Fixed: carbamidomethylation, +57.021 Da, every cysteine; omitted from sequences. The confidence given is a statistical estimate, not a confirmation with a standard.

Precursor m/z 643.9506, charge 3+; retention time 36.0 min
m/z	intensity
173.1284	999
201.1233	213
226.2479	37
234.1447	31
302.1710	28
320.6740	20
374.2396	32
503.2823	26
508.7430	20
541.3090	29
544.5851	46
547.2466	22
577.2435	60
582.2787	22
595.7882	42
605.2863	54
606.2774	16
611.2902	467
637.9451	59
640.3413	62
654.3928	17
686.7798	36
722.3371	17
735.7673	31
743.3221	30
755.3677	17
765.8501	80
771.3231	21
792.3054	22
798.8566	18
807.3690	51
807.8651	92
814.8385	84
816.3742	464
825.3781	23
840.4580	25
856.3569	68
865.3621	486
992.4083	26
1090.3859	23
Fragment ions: y3 374.2396; y4 503.2823; y5 640.3413; y5^2 320.6740; y6 755.3677; y8^2 508.7430; y12^2 771.3231; y13^2 814.8385; y14^2 865.3621; y14^3 577.2435; b2 201.1233; b3 302.1710; y12-98^2 722.3371; y13-98^2 765.8501; y14-18^2 856.3569; a2 173.1284; prec-98^3 611.2902; prec-18^3 637.9451
First choice: SITSSRDS[Phospho]FNDHENLK
Estimated confidence: tentative
Not ruled out: SITSS[Phospho]RDSFNDHENLK - tentative
The site of the modification is ambiguous.

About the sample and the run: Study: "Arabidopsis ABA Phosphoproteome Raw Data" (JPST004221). Sample organism: Arabidopsis thaliana. Experimental condition: strain: Col-0; genotype: wild type; material: root; treatment: abscisic acid (ABA); dose: 50 µM; time: 0 min; extract: phosphopeptide enrichment (HAMMOC). Digestion protease: trypsin. Instrument = Q Exactive; fragmentation = HCD.